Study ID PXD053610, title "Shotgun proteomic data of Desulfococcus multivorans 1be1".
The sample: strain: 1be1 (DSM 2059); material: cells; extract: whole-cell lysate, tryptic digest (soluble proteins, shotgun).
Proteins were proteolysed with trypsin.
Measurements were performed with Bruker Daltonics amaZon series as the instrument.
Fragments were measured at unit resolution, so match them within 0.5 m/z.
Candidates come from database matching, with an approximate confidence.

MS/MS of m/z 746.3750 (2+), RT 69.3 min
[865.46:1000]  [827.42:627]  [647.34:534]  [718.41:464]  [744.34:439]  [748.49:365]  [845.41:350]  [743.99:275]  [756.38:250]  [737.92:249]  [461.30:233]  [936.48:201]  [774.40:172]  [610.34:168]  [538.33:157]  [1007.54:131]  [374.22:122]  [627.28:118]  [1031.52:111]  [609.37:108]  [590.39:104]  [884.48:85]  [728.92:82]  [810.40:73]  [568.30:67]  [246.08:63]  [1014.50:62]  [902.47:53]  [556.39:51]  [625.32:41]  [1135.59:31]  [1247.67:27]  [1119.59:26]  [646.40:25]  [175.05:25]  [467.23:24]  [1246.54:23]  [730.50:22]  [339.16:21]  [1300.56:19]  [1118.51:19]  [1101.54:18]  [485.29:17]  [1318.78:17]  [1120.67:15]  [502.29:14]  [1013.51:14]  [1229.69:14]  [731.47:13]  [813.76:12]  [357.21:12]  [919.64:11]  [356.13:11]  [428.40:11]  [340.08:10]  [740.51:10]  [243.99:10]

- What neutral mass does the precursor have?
  In daltons, 1490.735, from (m/z − 1.00728) × 2.

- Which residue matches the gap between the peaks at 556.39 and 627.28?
  The peaks are 70.89 apart, matching alanine (A) with residue mass 71.04.

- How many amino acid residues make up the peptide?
  Residues: 14.

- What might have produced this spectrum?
  1. ENLQAAFAGESQAR (very strong)

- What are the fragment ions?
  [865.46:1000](y8)  [827.42:627](b8-H2O)  [647.34:534](y6)  [718.41:464](y7)  [744.34:439](n/a)  [748.49:365](n/a)  [845.41:350](b8)  [743.99:275](n/a)  [756.38:250](b7-H2O)  [737.92:249](n/a)  [461.30:233](y4)  [936.48:201](y9)  [774.40:172](b7)  [610.34:168](b6-NH3)  [538.33:157](b5-H2O)  [1007.54:131](y10)  [374.22:122](y3)  [627.28:118](b6)  [1031.52:111](b10)  [609.37:108](b6-H2O)  [590.39:104](y5)  [884.48:85](b9-H2O)  [728.92:82](n/a)  [810.40:73](n/a)  [568.30:67](y11^2)  [246.08:63](y2)  [1014.50:62](b10-NH3)  [902.47:53](b9)  [556.39:51](b5)  [625.32:41](y12^2)  [1135.59:31](y11)  [1247.67:27](n/a)  [1119.59:26](n/a)  [646.40:25](n/a)  [175.05:25](y1)  [467.23:24](b4-H2O)  [1246.54:23](b12)  [730.50:22](n/a)  [339.16:21](b3-H2O)  [1300.56:19](n/a)  [1118.51:19](n/a)  [1101.54:18](b11-NH3)  [485.29:17](b4)  [1318.78:17](n/a)  [1120.67:15](n/a)  [502.29:14](n/a)  [1013.51:14](b10-H2O)  [1229.69:14](n/a)  [731.47:13](n/a)  [813.76:12](n/a)  [357.21:12](n/a)  [919.64:11](n/a)  [356.13:11](n/a)  [428.40:11](n/a)  [340.08:10](n/a)  [740.51:10](n/a)  [243.99:10](n/a)